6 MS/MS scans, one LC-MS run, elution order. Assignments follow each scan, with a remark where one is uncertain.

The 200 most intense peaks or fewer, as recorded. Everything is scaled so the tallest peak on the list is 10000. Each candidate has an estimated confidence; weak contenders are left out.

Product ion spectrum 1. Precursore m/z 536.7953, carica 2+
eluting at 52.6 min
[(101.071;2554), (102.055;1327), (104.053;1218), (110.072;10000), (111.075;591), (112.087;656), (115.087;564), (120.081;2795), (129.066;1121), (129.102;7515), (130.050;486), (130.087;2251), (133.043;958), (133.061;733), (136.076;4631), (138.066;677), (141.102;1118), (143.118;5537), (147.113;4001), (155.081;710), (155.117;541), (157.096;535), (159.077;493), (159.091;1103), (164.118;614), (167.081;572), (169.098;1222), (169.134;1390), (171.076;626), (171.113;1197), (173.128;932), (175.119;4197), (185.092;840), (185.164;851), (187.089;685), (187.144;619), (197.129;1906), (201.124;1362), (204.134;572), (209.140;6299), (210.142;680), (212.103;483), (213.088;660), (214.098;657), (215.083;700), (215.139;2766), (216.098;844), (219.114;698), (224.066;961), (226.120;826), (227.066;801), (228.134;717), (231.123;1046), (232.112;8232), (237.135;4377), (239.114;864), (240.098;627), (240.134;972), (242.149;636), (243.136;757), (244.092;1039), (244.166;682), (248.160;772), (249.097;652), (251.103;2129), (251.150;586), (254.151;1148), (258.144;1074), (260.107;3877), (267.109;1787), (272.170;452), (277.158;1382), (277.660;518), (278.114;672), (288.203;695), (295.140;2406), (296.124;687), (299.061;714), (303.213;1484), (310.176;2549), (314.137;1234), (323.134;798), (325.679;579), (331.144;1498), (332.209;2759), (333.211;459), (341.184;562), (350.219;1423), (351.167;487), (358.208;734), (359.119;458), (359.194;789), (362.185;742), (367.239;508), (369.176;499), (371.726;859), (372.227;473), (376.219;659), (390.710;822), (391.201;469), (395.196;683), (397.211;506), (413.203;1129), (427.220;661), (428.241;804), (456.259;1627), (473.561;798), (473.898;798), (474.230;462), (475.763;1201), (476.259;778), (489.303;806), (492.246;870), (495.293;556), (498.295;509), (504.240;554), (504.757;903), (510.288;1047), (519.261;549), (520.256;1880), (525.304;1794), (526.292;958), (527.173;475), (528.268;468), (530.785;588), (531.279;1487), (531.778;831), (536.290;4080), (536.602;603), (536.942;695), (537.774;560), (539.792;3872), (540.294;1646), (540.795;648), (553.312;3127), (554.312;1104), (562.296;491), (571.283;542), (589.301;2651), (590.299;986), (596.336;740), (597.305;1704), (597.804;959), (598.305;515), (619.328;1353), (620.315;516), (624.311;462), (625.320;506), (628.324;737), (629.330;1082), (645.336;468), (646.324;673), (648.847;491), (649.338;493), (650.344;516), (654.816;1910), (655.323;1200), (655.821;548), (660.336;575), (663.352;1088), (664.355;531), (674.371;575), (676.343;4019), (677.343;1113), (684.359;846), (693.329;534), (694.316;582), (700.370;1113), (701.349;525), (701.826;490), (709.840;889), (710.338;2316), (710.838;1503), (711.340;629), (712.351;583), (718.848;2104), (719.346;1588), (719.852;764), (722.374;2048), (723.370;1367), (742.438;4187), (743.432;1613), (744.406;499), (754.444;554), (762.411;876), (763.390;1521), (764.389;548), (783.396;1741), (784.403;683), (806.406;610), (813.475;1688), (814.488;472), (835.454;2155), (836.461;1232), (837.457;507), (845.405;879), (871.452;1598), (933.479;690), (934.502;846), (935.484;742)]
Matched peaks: imm H = 110.072 | y1-18 = 129.102 | a2 = 209.140 | imm Y = 136.076 | b2 = 237.135 | y1 = 147.113 | b3-18 = 332.209 | y2 = 310.176 | y1-17 = 130.087 | y7 = 835.454 | y6 = 722.374 | b3 = 350.219 | int PDT = 314.137 | y7 isotope = 836.461 | int PDTV = 413.203 | b6 = 663.352 | y4 = 510.288 | b7 = 762.411 | int PDT-18 = 296.124 | a2 isotope = 210.142 | int LPDT = 427.220 | imm H isotope = 111.075 | b6 isotope = 664.355 | y5 = 625.320 | b7-18 = 744.406 | b5 = 562.296 | b6-18 = 645.336 | b3-18 isotope = 333.211
First choice: HVLPDTVYK via the M+1 peak, confident, 99%

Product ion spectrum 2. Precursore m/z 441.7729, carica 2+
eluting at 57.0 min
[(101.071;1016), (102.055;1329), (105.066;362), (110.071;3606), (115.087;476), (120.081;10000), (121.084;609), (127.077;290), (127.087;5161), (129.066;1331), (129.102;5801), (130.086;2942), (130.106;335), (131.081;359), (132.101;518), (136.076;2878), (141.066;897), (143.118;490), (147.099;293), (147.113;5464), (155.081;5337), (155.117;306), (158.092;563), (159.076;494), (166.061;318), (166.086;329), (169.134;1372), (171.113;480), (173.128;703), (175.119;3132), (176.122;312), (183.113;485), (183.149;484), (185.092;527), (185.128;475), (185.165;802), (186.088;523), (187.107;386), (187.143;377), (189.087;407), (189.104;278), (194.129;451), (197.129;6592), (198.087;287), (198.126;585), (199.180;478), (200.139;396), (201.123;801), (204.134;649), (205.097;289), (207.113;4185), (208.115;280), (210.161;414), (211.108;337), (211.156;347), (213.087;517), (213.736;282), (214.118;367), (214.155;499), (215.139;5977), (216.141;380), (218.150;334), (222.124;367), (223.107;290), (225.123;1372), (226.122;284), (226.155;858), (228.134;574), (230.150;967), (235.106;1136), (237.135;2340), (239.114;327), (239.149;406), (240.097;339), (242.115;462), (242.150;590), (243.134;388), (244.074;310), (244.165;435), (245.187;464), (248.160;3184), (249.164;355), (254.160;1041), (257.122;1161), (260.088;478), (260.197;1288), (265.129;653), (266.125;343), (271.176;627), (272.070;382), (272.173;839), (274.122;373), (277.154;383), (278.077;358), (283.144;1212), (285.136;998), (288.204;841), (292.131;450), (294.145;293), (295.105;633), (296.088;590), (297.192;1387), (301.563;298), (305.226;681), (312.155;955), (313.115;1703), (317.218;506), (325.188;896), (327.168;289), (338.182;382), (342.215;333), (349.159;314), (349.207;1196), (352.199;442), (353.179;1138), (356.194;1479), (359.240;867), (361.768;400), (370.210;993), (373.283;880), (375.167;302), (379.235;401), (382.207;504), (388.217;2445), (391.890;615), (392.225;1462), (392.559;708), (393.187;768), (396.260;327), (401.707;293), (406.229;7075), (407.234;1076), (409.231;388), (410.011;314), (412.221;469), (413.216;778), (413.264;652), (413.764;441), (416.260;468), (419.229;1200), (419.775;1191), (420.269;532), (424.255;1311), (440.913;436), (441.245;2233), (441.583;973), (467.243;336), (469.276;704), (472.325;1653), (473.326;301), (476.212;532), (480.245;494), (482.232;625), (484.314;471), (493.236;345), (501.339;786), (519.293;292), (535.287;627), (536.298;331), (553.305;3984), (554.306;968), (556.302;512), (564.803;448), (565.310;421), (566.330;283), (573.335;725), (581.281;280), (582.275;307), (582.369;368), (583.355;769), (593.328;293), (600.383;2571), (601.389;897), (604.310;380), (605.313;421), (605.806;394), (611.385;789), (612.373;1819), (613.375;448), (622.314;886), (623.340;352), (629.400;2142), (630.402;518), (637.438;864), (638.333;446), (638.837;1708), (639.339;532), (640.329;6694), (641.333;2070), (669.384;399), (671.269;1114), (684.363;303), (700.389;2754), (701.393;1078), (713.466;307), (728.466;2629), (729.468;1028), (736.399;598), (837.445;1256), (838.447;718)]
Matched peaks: y1-18 = 129.102 | y1 = 147.113 | b2 = 155.081 | a2 = 127.087 | y1-17 = 130.086 | y6 = 728.466 | y5 = 629.400 | y5-17 = 612.373 | y2 = 260.197 | y6 isotope = 729.468 | imm Q = 101.071 | y3 = 373.283 | a3 = 226.155 | y4 = 501.339 | y7^2 = 413.264 | y5 isotope = 630.402 | b4 = 382.207 | y4-17 = 484.314 | y5-17 isotope = 613.375 | y7^2 isotope = 413.764 | b6 = 623.340 | b5-17 = 493.236 | y1-18 isotope = 130.106
First choice: GPVQQIIK, confident, 99%

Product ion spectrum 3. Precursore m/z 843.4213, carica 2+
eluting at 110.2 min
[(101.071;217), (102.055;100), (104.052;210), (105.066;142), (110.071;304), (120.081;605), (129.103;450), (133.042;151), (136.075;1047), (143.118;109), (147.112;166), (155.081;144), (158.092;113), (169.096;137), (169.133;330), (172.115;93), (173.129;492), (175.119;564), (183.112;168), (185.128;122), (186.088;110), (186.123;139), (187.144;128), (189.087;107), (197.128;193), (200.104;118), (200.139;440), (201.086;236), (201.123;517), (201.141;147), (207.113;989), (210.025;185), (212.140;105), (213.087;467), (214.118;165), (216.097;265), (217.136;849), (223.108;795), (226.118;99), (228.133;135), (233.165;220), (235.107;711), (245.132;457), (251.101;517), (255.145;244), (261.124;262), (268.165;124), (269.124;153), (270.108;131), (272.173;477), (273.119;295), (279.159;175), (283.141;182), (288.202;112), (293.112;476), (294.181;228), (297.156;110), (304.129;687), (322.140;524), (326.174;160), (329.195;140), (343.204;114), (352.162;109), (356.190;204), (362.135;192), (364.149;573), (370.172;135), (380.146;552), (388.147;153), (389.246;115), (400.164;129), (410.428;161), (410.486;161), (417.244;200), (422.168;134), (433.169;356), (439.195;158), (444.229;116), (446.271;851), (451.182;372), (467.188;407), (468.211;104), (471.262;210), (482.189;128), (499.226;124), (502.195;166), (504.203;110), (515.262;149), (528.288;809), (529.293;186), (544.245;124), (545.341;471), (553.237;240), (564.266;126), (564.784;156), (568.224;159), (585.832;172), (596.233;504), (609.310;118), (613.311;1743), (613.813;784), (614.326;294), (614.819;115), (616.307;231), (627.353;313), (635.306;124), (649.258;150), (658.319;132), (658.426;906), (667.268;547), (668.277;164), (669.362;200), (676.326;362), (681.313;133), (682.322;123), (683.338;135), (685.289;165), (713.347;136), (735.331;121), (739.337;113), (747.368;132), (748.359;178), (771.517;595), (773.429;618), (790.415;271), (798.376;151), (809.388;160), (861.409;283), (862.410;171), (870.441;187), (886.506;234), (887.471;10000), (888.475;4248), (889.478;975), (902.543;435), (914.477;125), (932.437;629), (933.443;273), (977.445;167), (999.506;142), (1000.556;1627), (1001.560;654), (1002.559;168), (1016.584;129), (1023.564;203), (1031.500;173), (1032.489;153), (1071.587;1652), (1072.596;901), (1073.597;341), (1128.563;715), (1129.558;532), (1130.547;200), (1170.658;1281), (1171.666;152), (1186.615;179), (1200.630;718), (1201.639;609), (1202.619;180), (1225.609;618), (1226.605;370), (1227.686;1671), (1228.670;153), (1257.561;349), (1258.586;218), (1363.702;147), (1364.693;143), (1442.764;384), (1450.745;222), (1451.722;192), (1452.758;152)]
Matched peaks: y9 = 887.471 | y9 isotope = 888.475 | y11 = 1071.587 | y10 = 1000.556 | imm Y = 136.075 | a2 = 207.113 | y9 2nd isotope = 889.478 | y11 isotope = 1072.596 | y6 = 528.288 | int SY-28 = 223.108 | y12 = 1200.630 | b2 = 235.107 | b3-18 = 304.129 | y10 isotope = 1001.560 | y12 isotope = 1201.639 | imm F = 120.081 | int YEA = 364.149 | y1 = 175.119 | int SYE = 380.146 | b6-18 = 667.268 | b3 = 322.140 | int SY = 251.101 | b5-18 = 596.233 | y2 = 272.173 | int YE = 293.112 | b4-18 = 467.188 | int SYEA = 451.182 | y11 2nd isotope = 1073.597 | y7 = 627.353 | y8 = 790.415 | int PY = 261.124 | y2-17 = 255.145 | int EA = 201.086 | y14 = 1450.745 | y5 = 471.262 | int SYE-18 = 362.135 | y9-17 = 870.441 | y6 isotope = 529.293 | y10 2nd isotope = 1002.559 | int VGG = 214.118 | b6 = 685.289 | b6-18 isotope = 668.277 | b7 = 798.376 | y13 = 1363.702 | int AP = 169.096 | int AL = 185.128 | int GAA = 200.104 | y3 = 343.204 | y1-17 = 158.092 | int GAAP = 297.156 | int GGA = 186.088 | imm E = 102.055
First choice: SFSYEALPYVGGAAPR via the M+1 peak, confident, 99%

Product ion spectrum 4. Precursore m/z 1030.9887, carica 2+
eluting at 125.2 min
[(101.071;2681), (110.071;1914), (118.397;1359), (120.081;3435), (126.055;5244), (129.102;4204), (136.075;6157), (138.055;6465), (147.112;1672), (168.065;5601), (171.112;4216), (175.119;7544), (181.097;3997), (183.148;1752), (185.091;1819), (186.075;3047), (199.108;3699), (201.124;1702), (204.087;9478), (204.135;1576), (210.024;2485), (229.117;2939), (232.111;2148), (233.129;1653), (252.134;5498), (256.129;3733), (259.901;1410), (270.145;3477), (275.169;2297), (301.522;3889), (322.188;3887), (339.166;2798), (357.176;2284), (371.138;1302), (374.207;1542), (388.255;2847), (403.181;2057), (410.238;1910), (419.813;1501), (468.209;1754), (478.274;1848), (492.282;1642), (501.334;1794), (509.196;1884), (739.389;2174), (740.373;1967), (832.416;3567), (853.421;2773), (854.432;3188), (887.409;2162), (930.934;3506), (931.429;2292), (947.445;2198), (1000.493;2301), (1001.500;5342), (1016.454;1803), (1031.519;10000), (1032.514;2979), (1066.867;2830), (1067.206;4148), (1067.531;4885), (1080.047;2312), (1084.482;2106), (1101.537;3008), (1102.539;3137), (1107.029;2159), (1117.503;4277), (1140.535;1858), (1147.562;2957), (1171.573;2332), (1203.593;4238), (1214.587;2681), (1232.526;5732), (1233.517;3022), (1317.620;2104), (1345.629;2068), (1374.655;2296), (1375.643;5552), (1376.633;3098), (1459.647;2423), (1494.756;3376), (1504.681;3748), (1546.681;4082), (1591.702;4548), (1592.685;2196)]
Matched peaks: y1 = 175.119 | y12 = 1375.643 | int PTA-18 = 252.134 | y8 = 1001.500 | y14 = 1591.702 | y10 = 1203.593 | y2 = 322.188 | y13 = 1504.681 | y17^2 = 930.934 | int PTA = 270.145 | imm F = 120.081 | y7 = 854.432 | y9 = 1102.539 | y17^2 isotope = 931.429 | y6 = 740.373 | y4 = 478.274 | b2 = 201.124
First choice: SLPTASEGDTTFNFN(+0.98)GVFR, leaning, 75%; or SLPTASEGDTTFN(+0.98)FNGVFR, doubtful, 15%

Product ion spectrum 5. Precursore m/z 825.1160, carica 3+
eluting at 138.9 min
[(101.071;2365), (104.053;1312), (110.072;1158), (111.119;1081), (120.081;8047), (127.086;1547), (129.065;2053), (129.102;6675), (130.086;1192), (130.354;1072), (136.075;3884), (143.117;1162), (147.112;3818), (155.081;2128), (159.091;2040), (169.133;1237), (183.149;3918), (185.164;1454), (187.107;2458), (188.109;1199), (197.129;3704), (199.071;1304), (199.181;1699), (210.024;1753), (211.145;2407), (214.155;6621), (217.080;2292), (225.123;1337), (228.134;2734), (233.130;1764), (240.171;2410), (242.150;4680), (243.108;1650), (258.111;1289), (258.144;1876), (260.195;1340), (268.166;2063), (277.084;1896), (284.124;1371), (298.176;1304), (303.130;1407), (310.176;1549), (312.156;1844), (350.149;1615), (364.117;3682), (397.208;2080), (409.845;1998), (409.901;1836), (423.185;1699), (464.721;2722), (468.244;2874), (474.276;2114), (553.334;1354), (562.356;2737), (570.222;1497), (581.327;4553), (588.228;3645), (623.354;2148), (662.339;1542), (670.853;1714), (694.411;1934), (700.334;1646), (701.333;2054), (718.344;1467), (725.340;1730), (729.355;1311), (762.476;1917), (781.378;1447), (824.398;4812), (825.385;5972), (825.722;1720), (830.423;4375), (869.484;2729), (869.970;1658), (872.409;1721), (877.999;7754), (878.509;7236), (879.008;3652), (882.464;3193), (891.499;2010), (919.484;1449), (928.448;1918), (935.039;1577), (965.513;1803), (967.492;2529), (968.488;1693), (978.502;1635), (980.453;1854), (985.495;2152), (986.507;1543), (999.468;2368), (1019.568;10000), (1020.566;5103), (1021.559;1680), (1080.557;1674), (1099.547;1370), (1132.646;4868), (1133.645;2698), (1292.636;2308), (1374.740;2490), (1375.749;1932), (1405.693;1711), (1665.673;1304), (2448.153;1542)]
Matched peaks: y10 = 1019.568 | y17^2 = 877.999 | y1-18 = 129.102 | a2 = 214.155 | y10 isotope = 1020.566 | y11 = 1132.646 | b2 = 242.150 | y1 = 147.112 | int SEM(+15.99) = 364.117 | b5-17 = 588.228 | y5 = 562.356 | y17-17^2 = 869.484 | y11 isotope = 1133.645 | b9-18 = 967.492 | y13 = 1374.740 | a1 = 101.071 | b9 = 985.495 | int LPG = 268.166 | b6-18 isotope = 701.333 | y8 = 891.499 | y13 isotope = 1375.749 | y7 = 762.476 | b3-17 = 312.156 | b8 = 872.409 | b9-18 isotope = 968.488 | b10-18 = 1080.557 | b6-18 = 700.334 | b6 = 718.344 | b2-17 = 225.123 | imm M = 104.053 | y1-17 = 130.086
First choice: QISEM(+15.99)LPGILNQLGAESLSSLKK via the M+1 peak, confident, 99%

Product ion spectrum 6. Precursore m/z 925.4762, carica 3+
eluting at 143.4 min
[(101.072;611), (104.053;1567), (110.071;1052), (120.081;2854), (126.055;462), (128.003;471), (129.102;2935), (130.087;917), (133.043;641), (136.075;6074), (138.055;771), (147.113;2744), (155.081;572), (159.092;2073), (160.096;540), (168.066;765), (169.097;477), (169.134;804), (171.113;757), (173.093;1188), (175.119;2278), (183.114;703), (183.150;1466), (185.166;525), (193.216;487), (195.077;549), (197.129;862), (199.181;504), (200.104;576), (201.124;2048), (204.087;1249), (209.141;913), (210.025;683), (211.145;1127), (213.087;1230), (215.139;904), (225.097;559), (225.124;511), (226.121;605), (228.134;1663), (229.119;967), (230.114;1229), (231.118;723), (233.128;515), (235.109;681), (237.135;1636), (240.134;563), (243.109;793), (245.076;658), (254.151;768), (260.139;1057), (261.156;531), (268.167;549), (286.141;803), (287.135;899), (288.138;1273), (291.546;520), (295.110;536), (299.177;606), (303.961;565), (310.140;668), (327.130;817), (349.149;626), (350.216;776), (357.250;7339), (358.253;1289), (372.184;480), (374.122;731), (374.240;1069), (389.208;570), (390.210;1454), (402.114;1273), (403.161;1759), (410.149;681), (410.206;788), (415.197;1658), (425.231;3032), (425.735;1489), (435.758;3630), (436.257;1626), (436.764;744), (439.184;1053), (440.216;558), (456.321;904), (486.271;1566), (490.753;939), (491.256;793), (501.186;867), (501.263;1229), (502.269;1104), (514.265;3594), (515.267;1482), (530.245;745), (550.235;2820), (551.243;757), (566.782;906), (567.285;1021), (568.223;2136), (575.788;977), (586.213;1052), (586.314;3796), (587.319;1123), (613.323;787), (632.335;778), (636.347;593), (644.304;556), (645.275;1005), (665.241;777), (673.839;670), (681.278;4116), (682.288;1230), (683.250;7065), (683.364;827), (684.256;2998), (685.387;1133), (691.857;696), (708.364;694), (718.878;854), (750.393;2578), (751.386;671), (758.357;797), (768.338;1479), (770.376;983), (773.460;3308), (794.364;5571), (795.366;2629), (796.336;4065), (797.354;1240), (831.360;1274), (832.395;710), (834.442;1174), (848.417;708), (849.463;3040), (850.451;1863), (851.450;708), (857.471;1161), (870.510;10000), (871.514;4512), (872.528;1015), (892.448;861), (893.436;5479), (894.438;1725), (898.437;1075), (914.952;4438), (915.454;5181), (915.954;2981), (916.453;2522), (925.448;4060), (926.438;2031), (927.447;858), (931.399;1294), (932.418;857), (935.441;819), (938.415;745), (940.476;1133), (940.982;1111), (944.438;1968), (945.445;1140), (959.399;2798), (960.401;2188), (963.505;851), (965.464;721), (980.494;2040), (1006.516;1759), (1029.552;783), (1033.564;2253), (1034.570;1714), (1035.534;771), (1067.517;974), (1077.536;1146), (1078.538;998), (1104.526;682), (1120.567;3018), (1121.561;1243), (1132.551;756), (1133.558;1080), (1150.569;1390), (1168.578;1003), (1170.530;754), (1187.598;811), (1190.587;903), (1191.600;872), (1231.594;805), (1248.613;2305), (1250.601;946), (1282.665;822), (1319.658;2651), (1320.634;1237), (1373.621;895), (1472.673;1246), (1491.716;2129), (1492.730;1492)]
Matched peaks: y6 = 794.364 | y7 = 893.436 | y5 = 681.278 | b8 = 849.463 | b8^2 = 425.231 | y9 = 1120.567 | y4 = 550.235 | y11 = 1319.658 | y6 isotope = 795.366 | b7 = 750.393 | y10 = 1248.613 | y1 = 175.119 | y13 = 1491.716 | b9 = 980.494 | y8 = 1006.516 | y7 isotope = 894.438 | b2 = 237.135 | imm M = 104.053 | y13 isotope = 1492.730 | b8^2 isotope = 425.735 | y3 = 390.210 | b11-18 = 1150.569 | y9 isotope = 1121.561 | b18^2 = 940.476 | b18^2 isotope = 940.982 | imm H = 110.071 | b11 = 1168.578 | b11-18^2 = 575.788 | b10 = 1067.517 | b9^2 = 490.753 | a2 = 209.141 | int TGQ = 287.135 | b14-17^2 = 718.878 | y10-17 = 1231.594 | b9^2 isotope = 491.256 | b12-18^2 = 632.335 | b3 = 350.216 | y4 isotope = 551.243 | b13^2 = 691.857 | imm C(cam) = 133.043 | imm Q = 101.072 | b6 = 636.347
First choice: HVITGQNVMSTITAAQNLVLMC(+57.02)SQR via the M+2 peak, confident, 99%

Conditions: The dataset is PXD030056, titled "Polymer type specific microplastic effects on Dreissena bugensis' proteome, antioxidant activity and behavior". The sample under study is from Dreissena rostriformis bugensis. Cleavage enzyme: trypsin. The experiment used Q Exactive HF-X as its mass spectrometer.